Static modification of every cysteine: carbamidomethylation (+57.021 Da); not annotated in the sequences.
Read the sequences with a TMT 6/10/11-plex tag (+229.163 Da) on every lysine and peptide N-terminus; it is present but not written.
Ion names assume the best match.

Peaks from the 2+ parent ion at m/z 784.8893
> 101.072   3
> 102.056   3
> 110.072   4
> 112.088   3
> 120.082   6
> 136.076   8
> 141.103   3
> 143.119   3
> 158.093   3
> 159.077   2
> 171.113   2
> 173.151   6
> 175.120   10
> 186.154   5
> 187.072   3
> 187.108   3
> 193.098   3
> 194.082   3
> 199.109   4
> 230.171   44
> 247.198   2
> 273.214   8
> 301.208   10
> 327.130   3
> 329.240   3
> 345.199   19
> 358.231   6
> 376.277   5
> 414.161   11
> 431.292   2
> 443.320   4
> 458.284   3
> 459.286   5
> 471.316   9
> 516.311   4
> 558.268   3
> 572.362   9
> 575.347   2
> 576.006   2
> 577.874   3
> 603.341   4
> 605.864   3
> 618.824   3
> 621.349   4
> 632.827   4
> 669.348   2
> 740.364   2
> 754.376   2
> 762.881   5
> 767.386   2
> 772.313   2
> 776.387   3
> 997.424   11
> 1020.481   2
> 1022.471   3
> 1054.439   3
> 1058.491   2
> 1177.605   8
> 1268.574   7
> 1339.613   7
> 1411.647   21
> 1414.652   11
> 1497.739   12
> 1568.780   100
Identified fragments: 772.313 (y9), 997.424 (y12 +PGA), 1268.574 (y15 +GIT), 301.208 (b1 +A), 358.231 (b2 +G), 471.316 (b3 +I), 572.362 (b4 +T), 1177.605 (b11), 273.214 (a1), 443.320 (a3), 776.387 (parent-NH3 2+), 1568.780 (parent), 230.171 (intact tag)
Top candidate: AGITPGAGSVDSTGGA, carrying a sodium ion in place of a proton (+21.982 Da) at an undetermined site
Assignment confidence: toss-up, 40%
Measured neutral mass: 1567.764 Da

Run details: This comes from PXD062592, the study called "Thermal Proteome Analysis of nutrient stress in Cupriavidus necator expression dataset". Species sampled: Cupriavidus necator H16. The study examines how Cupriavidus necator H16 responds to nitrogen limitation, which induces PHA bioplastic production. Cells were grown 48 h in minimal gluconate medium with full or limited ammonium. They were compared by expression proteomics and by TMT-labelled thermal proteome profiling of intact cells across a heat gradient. Sample conditions: strain: H16; material: cells. The proteins had been digested by trypsin. Analysis was carried out on Q Exactive. The peak lists were processed by MaxQuant, which moves fragments of known charge to their 1+ m/z.